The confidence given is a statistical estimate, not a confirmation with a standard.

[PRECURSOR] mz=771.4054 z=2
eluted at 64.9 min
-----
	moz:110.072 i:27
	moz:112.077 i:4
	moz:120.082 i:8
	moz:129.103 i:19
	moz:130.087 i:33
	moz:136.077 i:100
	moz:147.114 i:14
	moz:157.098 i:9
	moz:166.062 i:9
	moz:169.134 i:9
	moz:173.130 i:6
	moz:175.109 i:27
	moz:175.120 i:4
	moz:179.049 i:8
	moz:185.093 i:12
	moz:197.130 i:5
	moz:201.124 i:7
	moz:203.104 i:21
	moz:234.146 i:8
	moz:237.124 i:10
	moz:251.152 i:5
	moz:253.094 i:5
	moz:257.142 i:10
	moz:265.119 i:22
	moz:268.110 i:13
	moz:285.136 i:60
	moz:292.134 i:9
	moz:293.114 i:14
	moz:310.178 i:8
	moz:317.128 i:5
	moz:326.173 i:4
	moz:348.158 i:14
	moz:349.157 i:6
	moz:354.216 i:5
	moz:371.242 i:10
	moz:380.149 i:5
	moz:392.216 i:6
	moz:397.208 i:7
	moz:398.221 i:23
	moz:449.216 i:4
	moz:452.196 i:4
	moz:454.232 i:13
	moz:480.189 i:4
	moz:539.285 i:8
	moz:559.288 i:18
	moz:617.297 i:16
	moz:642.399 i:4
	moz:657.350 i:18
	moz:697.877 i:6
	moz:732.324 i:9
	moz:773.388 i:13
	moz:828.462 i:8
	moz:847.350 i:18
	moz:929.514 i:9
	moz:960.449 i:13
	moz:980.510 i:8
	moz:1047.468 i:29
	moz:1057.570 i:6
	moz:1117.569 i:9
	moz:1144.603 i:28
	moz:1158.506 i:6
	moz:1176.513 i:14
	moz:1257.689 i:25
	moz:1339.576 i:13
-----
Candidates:
1) LDPVHDQVVFGTSK (98%)
Elemental formula: C69H108N18O22; Theoretical neutral mass: 1540.7886 Da; Precursor error: +5.0 ppm; Matched intensity: 21%; Bond coverage: 8 of 13; Protein match: CWH43-like N-terminal domain-containing protein (CAALFM_C402720CA, A0A1D8PLM4); Protein's organism: Candida albicans; Stretches of unproven order: L1-D2, D6-V9, G11-T12
Peak assignments: 147.114 [y1], 234.146 [y2], 392.216 [y4], 539.285 [y5], 980.510 [y9], 1117.569 [y10], 559.288 [y10++], 657.350 [y12++], 326.173 [b3], 129.103 [y1-H2O], 130.087 [y1-NH3], 201.124 [a2], 110.072 [Imm-H], 120.082 [Imm-F]
Apparently also in the isolation window: TTYESIDDYGSYK (2+), giving 203.104 [b2], 310.178 [y2], 397.208 [y3], 454.232 [y4], 617.297 [y5], 732.324 [y6], 847.350 [y7], 1047.468 [y9], 1176.513 [y10], 1339.576 [y11]

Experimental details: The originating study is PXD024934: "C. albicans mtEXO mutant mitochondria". Sample from Candida albicans. Proteins were cut into peptides with trypsin. Precursors were fragmented using HCD; instrument: LTQ Orbitrap Elite.